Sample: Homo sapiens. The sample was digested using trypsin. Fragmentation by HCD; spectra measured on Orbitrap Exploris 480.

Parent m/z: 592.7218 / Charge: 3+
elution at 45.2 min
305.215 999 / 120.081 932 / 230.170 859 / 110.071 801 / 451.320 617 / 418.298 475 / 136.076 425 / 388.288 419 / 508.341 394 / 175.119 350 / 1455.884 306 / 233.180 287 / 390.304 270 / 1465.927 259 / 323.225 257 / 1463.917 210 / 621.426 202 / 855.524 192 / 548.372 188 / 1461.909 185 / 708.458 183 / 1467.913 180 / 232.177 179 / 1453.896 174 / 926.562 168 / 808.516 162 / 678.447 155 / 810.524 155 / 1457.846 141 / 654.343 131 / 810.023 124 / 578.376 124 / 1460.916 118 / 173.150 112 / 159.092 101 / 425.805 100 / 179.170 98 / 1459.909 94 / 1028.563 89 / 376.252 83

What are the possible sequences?
[TMTpro]-LK[TMTpro]AFSIGK[TMTpro]
Confidence: 99%

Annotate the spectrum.
305.215	intact tag
120.081	imm(F)
451.320	y1
418.298	b1
508.341	y2
390.304	a1
621.426	y3
855.524	y5
708.458	y4
926.562	y6
578.376	b5(2+)
425.805	b2(2+)